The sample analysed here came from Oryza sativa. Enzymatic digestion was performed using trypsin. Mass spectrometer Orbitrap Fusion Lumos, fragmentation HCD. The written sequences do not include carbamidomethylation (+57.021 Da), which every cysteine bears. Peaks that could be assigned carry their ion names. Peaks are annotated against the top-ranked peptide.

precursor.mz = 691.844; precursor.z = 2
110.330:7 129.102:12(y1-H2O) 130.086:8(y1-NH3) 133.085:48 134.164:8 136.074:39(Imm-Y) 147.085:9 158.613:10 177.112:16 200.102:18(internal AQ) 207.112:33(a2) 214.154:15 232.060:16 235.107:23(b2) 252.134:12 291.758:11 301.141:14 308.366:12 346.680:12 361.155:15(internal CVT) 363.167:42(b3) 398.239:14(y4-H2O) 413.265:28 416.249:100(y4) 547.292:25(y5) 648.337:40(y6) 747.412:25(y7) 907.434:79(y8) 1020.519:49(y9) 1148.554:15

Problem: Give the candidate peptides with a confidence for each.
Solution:
1. YAQICVTMPTAK (0.99)

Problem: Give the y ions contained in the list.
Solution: y4, y5, y6, y7, y8 and y9.

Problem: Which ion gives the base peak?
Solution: mz=416.249; ion=y4; description=the last 4 residues (PTAK), charge 1+

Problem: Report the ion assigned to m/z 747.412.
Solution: The ion y7 accounts for m/z 747.412: the last 7 residues (VTMPTAK), charge 1+.